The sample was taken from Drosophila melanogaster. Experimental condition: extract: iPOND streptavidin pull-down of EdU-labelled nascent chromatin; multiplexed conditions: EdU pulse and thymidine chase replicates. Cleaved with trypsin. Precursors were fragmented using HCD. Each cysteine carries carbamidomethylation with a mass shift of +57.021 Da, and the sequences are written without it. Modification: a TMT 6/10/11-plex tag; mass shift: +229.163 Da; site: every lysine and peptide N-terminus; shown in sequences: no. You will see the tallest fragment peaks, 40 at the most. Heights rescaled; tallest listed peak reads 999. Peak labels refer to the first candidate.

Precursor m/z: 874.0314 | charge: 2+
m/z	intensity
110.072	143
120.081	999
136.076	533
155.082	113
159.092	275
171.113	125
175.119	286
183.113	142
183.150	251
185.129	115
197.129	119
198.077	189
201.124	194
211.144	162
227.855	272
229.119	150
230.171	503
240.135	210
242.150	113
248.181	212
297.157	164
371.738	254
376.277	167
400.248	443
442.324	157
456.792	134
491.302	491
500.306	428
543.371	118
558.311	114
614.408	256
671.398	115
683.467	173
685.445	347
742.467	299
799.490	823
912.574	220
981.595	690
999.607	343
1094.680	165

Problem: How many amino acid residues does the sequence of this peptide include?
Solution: A total of 16 residues.

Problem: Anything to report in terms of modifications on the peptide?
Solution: No, none to report.

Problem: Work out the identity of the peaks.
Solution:
m/z 442.324: b2
m/z 543.371: b3
m/z 614.408: b4
m/z 685.445: b5
m/z 742.467: b6
m/z 799.490: b7
m/z 912.574: b8
m/z 999.607: b9
m/z 981.595: b9-H2O
m/z 1094.680: b10-H2O
m/z 242.150: int ALG
m/z 136.076: immonium Y
m/z 230.171: whole tag

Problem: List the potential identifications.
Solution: VLTAAGGLSLLALGVY - 0.99

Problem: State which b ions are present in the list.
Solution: b2, b3, b4, b5, b6, b7, b8 and b9.

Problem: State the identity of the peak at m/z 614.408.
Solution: m/z 614.408: b4, the first 4 residues (VLTA), charge 1+.

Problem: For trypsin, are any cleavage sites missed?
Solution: Zero missed sites.

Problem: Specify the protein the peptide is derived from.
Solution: ATPase family AAA domain-containing protein 3A homolog (bor, Q9VEX6), residues 253 to 268.